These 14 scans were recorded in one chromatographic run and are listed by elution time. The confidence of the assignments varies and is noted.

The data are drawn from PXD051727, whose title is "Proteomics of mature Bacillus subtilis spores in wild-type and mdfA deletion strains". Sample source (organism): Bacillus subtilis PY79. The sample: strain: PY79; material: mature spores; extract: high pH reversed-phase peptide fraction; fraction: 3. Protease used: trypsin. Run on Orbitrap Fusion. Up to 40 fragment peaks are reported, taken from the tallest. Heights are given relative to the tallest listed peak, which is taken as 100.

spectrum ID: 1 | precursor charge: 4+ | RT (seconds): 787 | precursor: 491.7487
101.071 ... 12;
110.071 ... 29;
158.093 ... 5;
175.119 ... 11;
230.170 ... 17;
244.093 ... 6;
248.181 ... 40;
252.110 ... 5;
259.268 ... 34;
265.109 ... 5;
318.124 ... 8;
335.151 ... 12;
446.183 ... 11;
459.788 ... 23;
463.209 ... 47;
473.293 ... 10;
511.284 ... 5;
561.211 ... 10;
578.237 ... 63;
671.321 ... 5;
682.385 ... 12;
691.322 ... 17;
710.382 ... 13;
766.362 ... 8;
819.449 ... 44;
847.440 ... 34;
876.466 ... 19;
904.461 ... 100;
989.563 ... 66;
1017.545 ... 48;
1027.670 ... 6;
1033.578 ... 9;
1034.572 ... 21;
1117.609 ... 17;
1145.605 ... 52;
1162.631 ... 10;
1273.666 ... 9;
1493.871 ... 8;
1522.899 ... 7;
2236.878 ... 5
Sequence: [TMT6plex]-HNTQHGLQQLN[Deamidated]QC[Carbamidomethyl]R - 98%
Modifications: a TMT 6/10/11-plex tag on the N-terminus, deamidation on N11 and carbamidomethylation on C13
Elemental formula: C77[13C]4H131N28[15N]O26S
Mass error: +0.6 ppm
Protein match: Uncharacterized protein YxeD (yxeD, P54943)
Fragment matches: 101.071 (immonium Q), 110.071 (immonium H), 158.093 (y1-NH3), 175.119 (y1), 230.170 (intact tag), 244.093 (internal-N[Deamidated]Q), 318.124 (y2-NH3), 335.151 (y2), 446.183 (y3-NH3), 463.209 (y3), 561.211 (y4-NH3), 578.237 (y4), 682.385 (a4), 691.322 (y5), 710.382 (b4), 819.449 (a5), 847.440 (b5), 876.466 (a6), 904.461 (b6), 1017.545 (b7), 1117.609 (a8), 1145.605 (b8), 1273.666 (b9)

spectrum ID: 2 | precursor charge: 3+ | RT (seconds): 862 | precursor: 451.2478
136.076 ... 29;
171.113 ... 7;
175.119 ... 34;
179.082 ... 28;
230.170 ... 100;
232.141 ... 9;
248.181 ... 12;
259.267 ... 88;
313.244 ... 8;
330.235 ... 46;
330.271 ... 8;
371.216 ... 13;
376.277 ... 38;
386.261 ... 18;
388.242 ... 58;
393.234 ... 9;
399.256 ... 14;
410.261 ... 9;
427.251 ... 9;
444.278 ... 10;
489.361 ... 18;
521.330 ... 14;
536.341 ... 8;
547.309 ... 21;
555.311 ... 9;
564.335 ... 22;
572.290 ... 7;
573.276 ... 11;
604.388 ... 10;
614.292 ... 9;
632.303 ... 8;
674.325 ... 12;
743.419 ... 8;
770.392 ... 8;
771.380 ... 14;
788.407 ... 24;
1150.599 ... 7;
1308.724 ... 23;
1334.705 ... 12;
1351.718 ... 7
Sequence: [TMT6plex]-SRGRGGGGGGFR selected as M+2 - 50%
Fragment matches: 175.119 (y1), 230.170 (intact tag)

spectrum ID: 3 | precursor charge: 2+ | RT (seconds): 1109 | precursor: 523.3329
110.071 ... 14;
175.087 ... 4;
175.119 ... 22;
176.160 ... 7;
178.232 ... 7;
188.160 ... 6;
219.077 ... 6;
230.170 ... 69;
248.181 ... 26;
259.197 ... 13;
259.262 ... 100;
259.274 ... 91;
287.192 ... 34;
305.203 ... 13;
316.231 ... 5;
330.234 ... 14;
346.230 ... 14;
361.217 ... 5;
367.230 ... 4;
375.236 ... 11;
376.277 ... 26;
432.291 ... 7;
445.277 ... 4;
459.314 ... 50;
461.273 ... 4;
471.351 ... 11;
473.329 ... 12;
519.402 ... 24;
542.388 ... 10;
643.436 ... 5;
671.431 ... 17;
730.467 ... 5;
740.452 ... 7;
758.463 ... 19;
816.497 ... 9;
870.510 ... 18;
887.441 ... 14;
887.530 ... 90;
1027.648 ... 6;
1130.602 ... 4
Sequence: K[TMT6plex]IAESIR - 60%
Fragment matches: 175.119 (y1), 230.170 (intact tag), 375.236 (y3), 471.351 (b2), 542.388 (b3), 643.436 (a4), 671.431 (b4), 730.467 (a5), 740.452 (b5-H2O), 758.463 (b5)

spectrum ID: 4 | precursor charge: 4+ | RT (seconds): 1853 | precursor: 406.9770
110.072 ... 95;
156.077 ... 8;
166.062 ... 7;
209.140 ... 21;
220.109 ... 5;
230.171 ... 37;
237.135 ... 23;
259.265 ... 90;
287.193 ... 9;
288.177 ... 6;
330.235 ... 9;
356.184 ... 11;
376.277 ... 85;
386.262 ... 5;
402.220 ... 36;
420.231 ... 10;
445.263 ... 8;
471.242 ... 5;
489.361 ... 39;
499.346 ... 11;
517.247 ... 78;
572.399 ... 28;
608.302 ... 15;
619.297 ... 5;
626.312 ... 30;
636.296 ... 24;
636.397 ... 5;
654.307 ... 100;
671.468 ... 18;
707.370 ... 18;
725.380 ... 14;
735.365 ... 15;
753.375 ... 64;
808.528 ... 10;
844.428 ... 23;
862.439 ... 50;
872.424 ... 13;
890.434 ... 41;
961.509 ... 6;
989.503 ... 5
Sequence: [TMT6plex]-GDN[Deamidated]HVHVM[Oxidation]IK[TMT6plex] - 99%
Modifications: a TMT 6/10/11-plex tag on the N-terminus, deamidation on N3, oxidation on M8 and a TMT 6/10/11-plex tag on K10
Elemental formula: C65[13C]8H119N17[15N]2O20S
Mass error: -1.2 ppm
Protein match: UPF0111 protein YkaA (ykaA, O34454)
Fragment matches: 110.072 (immonium H), 209.140 (internal-HV-CO), 230.171 (intact tag), 237.135 (internal-HV), 287.193 (b1), 376.277 (y1), 402.220 (b2), 489.361 (y2), 517.247 (b3), 572.399 (y3-CH4SO), 626.312 (a4), 636.296 (b4-H2O), 636.397 (y3), 654.307 (b4), 671.468 (y4-CH4SO), 725.380 (a5), 735.365 (b5-H2O), 753.375 (b5), 808.528 (y5-CH4SO), 862.439 (a6), 872.424 (b6-H2O), 890.434 (b6), 961.509 (a7), 989.503 (b7)

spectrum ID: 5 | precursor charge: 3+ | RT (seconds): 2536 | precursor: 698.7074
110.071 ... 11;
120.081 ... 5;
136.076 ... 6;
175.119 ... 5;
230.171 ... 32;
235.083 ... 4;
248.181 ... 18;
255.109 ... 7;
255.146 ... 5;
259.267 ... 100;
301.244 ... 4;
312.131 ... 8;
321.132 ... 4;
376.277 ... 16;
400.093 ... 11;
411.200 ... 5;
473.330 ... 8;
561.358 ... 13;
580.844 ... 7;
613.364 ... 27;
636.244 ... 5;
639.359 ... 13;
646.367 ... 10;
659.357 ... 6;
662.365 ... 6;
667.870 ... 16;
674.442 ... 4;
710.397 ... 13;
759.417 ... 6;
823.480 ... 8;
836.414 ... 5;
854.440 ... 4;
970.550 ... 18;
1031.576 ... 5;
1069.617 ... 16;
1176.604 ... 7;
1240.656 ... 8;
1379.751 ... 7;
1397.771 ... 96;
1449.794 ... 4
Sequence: NHDK[TMT6plex]EFYQEIGQK[TMT6plex] - 80%
Fragment matches: 110.071 (immonium H), 120.081 (immonium F), 136.076 (immonium Y), 230.171 (intact tag), 235.083 (b2-NH3), 376.277 (y1), 561.358 (y3), 674.442 (y4), 836.414 (b5-NH3)

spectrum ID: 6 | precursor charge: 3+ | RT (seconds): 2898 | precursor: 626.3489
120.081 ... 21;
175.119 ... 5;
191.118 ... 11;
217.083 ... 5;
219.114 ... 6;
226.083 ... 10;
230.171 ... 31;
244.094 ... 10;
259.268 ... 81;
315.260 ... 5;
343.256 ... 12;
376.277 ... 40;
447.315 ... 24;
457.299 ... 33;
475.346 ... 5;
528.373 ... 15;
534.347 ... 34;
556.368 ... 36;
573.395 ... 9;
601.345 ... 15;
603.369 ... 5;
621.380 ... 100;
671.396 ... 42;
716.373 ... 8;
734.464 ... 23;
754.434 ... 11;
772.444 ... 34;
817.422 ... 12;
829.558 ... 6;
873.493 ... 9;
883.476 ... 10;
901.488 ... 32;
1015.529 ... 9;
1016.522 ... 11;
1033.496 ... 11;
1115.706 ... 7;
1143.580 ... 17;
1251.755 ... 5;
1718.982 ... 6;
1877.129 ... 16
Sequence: [TMT6plex]-INVN[Deamidated]TENQISSAK[TMT6plex] - 99%
Modifications: a TMT 6/10/11-plex tag on the N-terminus, deamidation on N4 and a TMT 6/10/11-plex tag on K13
Elemental formula: C74[13C]8H139N19[15N]2O28
Mass error: -3.1 ppm
Protein match: Probable fructose-bisphosphate aldolase (fbaA, P13243)
Fragment matches: 217.083 (internal-N[Deamidated]T), 226.083 (internal-EN-H2O), 230.171 (intact tag), 244.094 (internal-EN), 315.260 (a1), 343.256 (b1), 376.277 (y1), 447.315 (y2), 457.299 (b2), 528.373 (a3), 534.347 (y3), 556.368 (b3), 603.369 (y4-H2O), 621.380 (y4), 671.396 (b4), 734.464 (y5), 754.434 (b5-H2O), 772.444 (b5), 873.493 (a6), 883.476 (b6-H2O), 901.488 (b6), 1015.529 (b7), 1143.580 (b8)

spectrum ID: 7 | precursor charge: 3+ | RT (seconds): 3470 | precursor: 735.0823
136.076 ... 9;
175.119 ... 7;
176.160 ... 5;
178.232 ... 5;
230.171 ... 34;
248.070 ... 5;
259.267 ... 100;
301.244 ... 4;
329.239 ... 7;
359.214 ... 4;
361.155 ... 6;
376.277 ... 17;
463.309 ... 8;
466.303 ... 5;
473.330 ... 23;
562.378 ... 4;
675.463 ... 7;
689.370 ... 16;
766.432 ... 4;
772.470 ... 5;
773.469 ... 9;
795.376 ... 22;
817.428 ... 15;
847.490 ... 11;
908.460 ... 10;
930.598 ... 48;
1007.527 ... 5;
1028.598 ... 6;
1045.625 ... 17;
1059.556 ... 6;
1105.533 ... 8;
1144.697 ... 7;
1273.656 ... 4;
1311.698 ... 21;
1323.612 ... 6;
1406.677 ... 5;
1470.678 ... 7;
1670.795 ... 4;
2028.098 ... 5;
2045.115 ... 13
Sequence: [TMT6plex]-VTGSDQIEVN[Deamidated]GLK[TMT6plex]VER - 90%
Modifications: a TMT 6/10/11-plex tag on the N-terminus, deamidation on N10 and a TMT 6/10/11-plex tag on K13
Elemental formula: C89[13C]8H165N23[15N]2O32
Mass error: -0.5 ppm
Protein match: Ribosomal large subunit pseudouridine synthase B (rluB, P35159)
Fragment matches: 175.119 (y1), 230.171 (intact tag), 301.244 (a1), 329.239 (b1), 689.370 (b5), 817.428 (b6), 930.598 (y6), 1028.598 (y7-NH3), 1045.625 (y7), 1059.556 (b8), 1144.697 (y8), 1273.656 (b10)

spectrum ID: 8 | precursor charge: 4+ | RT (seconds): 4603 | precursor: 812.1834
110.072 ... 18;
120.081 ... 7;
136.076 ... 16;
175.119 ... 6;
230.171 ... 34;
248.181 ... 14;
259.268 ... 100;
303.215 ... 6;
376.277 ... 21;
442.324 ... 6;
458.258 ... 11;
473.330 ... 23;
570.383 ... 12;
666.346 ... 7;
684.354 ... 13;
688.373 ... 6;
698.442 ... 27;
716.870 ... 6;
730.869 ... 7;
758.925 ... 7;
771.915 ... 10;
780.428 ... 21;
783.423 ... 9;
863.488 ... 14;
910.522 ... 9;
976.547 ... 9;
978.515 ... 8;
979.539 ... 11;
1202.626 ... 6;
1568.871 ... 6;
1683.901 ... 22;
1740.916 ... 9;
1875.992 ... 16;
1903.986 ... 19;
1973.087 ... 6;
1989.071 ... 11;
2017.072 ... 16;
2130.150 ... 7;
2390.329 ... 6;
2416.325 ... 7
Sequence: [TMT6plex]-GGNPEVIEEGK[TMT6plex]N[Deamidated]GYIIHDFENPK[TMT6plex] selected as M+1 - 90%
Modifications: a TMT 6/10/11-plex tag on the N-terminus, a TMT 6/10/11-plex tag on K11, deamidation on N12 and a TMT 6/10/11-plex tag on K23
Elemental formula: C137[13C]12H229N32[15N]3O45
Protein match: Spore coat protein SA (cotSA, P46915)
Fragment matches: 110.072 (immonium H), 120.081 (immonium F), 136.076 (immonium Y), 230.171 (intact tag), 376.277 (y1), 458.258 (b3), 473.330 (y2), 666.346 (b5-H2O), 684.354 (b5), 783.423 (b6), 863.488 (y5), 978.515 (y6), 1568.871 (b11), 1683.901 (b12), 1740.916 (b13), 1875.992 (a14), 1903.986 (b14), 1989.071 (a15), 2017.072 (b15), 2130.150 (b16)

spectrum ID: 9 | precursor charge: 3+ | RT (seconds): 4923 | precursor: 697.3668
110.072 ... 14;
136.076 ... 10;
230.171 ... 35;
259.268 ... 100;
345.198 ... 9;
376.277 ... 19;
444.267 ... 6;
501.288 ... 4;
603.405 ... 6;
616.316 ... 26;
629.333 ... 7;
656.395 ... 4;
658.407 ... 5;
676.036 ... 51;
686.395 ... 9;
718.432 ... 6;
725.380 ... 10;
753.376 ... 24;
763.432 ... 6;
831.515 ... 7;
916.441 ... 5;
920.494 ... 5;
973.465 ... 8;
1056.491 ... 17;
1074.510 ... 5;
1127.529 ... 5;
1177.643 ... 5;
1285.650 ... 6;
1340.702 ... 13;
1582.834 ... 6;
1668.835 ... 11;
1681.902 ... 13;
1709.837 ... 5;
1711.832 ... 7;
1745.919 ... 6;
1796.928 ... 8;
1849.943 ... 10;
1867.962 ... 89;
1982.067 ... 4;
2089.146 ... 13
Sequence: [TMT6plex]-DVIEYALTEM[Oxidation]PANK[TMT6plex], carrying a sodium ion in place of a proton (+21.982 Da) at an undetermined site - 40%
Fragment matches: 136.076 (immonium Y), 230.171 (intact tag), 345.198 (b1), 376.277 (y1), 444.267 (b2), 658.407 (y4), 676.036 (precursor-CH4SO³⁺), 686.395 (b4), 920.494 (b6), 1177.643 (y9-CH4SO), 1285.650 (b9), 1340.702 (y10-CH4SO), 1582.834 (y12-CH4SO), 1681.902 (y13-CH4SO)

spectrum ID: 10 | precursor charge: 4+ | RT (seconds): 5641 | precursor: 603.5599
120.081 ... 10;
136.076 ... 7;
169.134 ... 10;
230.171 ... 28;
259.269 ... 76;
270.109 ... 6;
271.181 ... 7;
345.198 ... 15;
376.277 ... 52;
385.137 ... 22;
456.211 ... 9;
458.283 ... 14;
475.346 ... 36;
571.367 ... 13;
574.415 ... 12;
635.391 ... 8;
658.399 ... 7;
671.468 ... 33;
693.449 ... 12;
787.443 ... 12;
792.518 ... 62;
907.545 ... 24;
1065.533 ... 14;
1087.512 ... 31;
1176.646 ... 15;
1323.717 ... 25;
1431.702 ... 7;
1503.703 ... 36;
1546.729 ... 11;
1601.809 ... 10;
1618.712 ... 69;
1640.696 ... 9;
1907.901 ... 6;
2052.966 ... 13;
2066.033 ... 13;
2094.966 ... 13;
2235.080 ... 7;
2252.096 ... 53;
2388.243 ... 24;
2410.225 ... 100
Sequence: not identified

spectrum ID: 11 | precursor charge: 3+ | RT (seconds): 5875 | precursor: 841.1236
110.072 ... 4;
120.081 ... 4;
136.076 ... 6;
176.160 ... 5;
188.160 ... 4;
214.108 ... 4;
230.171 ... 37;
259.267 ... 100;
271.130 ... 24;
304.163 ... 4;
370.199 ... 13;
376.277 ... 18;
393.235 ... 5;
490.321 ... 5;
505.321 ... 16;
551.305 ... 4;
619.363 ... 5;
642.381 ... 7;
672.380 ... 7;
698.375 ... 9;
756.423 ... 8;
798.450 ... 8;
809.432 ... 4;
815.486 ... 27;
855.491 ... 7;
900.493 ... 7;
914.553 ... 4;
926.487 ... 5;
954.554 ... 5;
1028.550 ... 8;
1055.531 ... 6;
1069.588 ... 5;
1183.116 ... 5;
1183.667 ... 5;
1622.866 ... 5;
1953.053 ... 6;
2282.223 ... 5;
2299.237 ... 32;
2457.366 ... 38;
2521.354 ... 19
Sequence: [TMT6plex]-YSAFVEEVM[Oxidation]K[TMT6plex]EIDEK[TMT6plex] selected as M+1 - 99%
Modifications: a TMT 6/10/11-plex tag on the N-terminus, oxidation on M9, a TMT 6/10/11-plex tag on K10 and a TMT 6/10/11-plex tag on K15
Elemental formula: C105[13C]12H185N20[15N]3O35S
Protein match: Penicillin-binding protein 1A/1B (ponA, P39793)
Fragment matches: 120.081 (immonium F), 136.076 (immonium Y), 230.171 (intact tag), 376.277 (y1), 393.235 (b1), 505.321 (y2), 551.305 (b3), 698.375 (b4), 926.487 (b6), 1055.531 (b7), 1953.053 (y12-NH3)

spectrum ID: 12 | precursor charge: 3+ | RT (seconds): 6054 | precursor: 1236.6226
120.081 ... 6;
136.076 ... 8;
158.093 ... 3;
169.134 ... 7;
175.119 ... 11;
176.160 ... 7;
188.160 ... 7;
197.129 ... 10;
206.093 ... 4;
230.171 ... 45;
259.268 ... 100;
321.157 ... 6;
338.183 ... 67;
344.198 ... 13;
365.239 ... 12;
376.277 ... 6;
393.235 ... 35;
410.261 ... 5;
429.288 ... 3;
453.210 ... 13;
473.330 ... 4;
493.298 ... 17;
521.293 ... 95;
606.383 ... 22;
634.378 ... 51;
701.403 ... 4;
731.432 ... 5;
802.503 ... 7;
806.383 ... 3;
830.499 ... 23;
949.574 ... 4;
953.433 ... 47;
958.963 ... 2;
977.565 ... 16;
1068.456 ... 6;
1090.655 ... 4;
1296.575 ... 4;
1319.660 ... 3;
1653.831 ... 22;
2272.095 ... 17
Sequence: [TMT6plex]-YQLPVFITEN[Deamidated]GLGEFDK[TMT6plex]VEDGTVQDDYR selected as M+1 - 90%
Modifications: a TMT 6/10/11-plex tag on the N-terminus, deamidation on N10 and a TMT 6/10/11-plex tag on K17
Elemental formula: C161[13C]8H254N36[15N]2O55
Protein match: Aryl-phospho-beta-D-glucosidase BglC (bglC, P42403)
Fragment matches: 120.081 (immonium F), 136.076 (immonium Y), 158.093 (y1-NH3), 169.134 (internal-PV-CO), 175.119 (y1), 197.129 (internal-PV), 230.171 (intact tag), 321.157 (y2-NH3), 338.183 (y2), 344.198 (internal-PVF), 365.239 (a1), 393.235 (b1), 453.210 (y3), 493.298 (a2), 521.293 (b2), 606.383 (a3), 634.378 (b3), 701.403 (internal-DK[TMT6plex]VE), 731.432 (b4), 802.503 (a5), 830.499 (b5), 949.574 (a6), 953.433 (y8), 977.565 (b6), 1068.456 (y9), 1090.655 (b7), 1296.575 (y11), 1653.831 (y12), 2272.095 (y18)

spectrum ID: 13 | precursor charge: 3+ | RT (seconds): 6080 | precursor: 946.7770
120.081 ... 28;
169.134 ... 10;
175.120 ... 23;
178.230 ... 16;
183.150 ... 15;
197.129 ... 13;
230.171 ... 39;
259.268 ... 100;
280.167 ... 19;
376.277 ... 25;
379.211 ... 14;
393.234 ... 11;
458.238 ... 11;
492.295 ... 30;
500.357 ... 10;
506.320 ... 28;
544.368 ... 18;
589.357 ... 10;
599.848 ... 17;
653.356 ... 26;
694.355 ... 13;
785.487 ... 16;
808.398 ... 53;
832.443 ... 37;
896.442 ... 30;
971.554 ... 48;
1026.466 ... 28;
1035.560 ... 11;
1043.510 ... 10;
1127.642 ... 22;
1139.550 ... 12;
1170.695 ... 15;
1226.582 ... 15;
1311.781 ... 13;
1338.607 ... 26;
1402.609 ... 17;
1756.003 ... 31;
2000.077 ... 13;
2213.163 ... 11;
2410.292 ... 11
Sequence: [TMT6plex]-YLM[Oxidation]QDFEDDPLSIW[Dioxidation]NSDIFGR - 90%
Modifications: a TMT 6/10/11-plex tag on the N-terminus, oxidation on M3 and dioxidation on W14
Elemental formula: C124[13C]4H185N28[15N]O42S
Mass error: +1.2 ppm
Protein match: Stage IV sporulation protein A (spoIVA, P35149)
Fragment matches: 120.081 (immonium F), 175.120 (y1), 230.171 (intact tag), 379.211 (y3), 393.234 (b1), 492.295 (y4), 506.320 (b2), 589.357 (b3-CH4SO), 653.356 (b3), 694.355 (y6), 808.398 (y7), 832.443 (b5-CH4SO), 896.442 (b5), 1026.466 (y8), 1043.510 (b6), 1139.550 (y9), 1226.582 (y10), 1338.607 (b9-CH4SO), 1402.609 (b9)

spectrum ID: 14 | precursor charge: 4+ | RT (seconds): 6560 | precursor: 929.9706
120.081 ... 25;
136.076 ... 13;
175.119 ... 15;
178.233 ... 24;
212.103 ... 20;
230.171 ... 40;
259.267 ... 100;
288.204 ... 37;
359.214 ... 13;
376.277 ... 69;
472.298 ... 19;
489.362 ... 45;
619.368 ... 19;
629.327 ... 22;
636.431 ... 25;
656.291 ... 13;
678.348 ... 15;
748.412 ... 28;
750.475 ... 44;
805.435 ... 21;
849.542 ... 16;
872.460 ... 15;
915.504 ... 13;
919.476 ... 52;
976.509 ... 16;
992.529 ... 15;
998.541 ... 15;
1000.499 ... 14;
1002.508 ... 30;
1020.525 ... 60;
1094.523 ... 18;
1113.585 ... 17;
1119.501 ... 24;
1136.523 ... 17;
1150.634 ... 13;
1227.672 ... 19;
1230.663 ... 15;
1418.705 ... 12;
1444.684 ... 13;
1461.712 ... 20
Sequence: [TMT6plex]-EIFEGNTPLSENDIGVTEDQFDDAVNFLK[TMT6plex] selected as M+2 - 95%
Modifications: a TMT 6/10/11-plex tag on the N-terminus and a TMT 6/10/11-plex tag on K29
Elemental formula: C159[13C]8H254N36[15N]2O57
Protein match: Uncharacterized protein YjcQ (yjcQ, O31639)
Fragment matches: 120.081 (immonium F), 230.171 (intact tag), 359.214 (b1), 376.277 (y1), 472.298 (b2), 489.362 (y2), 619.368 (b3), 636.431 (y3), 656.291 (internal-PLSEND), 748.412 (b4), 750.475 (y4), 805.435 (b5), 849.542 (y5), 919.476 (b6), 992.529 (a7), 1002.508 (b7-H2O), 1020.525 (b7), 1150.634 (y8), 1230.663 (b9)